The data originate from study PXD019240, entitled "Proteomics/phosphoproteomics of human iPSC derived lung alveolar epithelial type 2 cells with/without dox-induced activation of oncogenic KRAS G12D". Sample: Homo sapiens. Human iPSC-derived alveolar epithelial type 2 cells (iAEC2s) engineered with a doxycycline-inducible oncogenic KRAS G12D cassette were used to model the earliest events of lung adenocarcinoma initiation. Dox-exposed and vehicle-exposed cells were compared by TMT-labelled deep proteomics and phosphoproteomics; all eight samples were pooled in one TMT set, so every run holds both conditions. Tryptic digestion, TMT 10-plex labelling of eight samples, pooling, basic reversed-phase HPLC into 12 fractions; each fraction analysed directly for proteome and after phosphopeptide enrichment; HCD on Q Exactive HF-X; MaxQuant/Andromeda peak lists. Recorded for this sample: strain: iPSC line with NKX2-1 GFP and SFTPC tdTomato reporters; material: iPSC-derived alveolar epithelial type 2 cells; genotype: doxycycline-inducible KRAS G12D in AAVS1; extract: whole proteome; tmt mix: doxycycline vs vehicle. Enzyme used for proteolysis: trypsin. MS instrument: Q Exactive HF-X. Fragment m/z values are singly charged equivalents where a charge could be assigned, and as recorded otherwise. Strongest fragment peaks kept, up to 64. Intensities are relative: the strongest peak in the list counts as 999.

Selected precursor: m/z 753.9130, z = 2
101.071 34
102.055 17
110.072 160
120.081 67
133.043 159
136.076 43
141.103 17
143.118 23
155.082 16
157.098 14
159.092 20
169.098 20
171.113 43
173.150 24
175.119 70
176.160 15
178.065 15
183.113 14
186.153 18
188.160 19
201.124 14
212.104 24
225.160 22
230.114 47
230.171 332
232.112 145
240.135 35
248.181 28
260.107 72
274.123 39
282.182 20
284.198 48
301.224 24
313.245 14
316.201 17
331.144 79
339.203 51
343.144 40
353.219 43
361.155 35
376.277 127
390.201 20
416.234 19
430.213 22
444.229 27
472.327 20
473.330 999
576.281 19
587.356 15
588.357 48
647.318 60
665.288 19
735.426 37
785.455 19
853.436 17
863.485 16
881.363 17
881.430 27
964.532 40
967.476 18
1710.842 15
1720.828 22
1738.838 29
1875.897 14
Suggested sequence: LGIC(cam)VTQFDPK(tmt), 0.99
Molecular formula: C65[13C]4H112N15[15N]O19S
Share of listed intensity explained: 71%
Bonds covered: 9 of 10
Taxon: Homo sapiens
Neutral mass: 1505.811 Da
Peak identities: 473.33: y2+ | 230.17: cleaved tag | 133.04: Imm-C(cam) | 232.11: int. C(cam)V-CO | 376.28: y1+ | 331.14: int. GIC(cam) | 260.11: int. C(cam)V | 120.08: Imm-F | 284.20: b3+ | 588.36: y3+ | 230.11: int. TQ | 171.11: b2+ | 343.14: int. C(cam)VT-H2O | 964.53: y6+ | 274.12: int. IC(cam) | 735.43: y4+ | 361.16: int. C(cam)VT | 101.07: Imm-Q | 444.23: b4+ | 212.10: int. TQ-H2O | 143.12: a2+ | 430.21: int. GIC(cam)V | 416.23: a4+ | 863.49: y5+ | 183.11: int. VT-H2O | 201.12: int. VT